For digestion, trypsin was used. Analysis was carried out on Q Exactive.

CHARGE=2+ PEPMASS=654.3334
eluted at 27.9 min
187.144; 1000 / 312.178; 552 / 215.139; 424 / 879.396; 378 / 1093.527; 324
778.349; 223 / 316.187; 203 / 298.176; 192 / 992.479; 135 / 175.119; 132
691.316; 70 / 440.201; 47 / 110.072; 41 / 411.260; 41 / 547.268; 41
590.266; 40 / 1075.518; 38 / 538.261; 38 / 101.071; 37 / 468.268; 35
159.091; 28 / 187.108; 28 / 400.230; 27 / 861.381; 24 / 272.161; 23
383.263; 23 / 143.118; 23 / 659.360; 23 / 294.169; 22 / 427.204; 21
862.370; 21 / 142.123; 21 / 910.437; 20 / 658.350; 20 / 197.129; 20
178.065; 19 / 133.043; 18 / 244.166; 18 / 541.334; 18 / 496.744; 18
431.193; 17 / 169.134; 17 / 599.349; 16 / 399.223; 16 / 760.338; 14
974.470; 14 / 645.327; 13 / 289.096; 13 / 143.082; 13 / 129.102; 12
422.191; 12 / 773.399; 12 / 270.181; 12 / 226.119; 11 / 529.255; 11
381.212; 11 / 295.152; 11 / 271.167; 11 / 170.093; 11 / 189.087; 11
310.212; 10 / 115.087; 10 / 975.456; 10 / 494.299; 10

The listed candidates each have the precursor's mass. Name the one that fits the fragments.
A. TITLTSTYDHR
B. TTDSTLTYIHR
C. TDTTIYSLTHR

Option A.

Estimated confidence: firm, 99%
Assigned peaks:
- 175.12: y1+
- 312.18: y2+
- 427.20: y3+
- 590.27: y4+
- 691.32: y5+
- 778.35: y6+
- 879.40: y7+
- 440.20: y7++
- 992.48: y8+
- 496.74: y8++
- 1093.53: y9+
- 547.27: y9++
- 215.14: b2+
- 316.19: b3+
- 294.17: y2-H2O+
- 295.15: y2-NH3+
- 760.34: y6-H2O+
- 861.38: y7-H2O+
- 862.37: y7-NH3+
- 431.19: y7-H2O++
- 974.47: y8-H2O+
- 975.46: y8-NH3+
- 1075.52: y9-H2O+
- 538.26: y9-H2O++
- 197.13: b2-H2O+
- 298.18: b3-H2O+
- 411.26: b4-H2O+
- 187.14: a2+
- 645.33: precursor-H2O++
- 189.09: internal-TS
- 110.07: imm H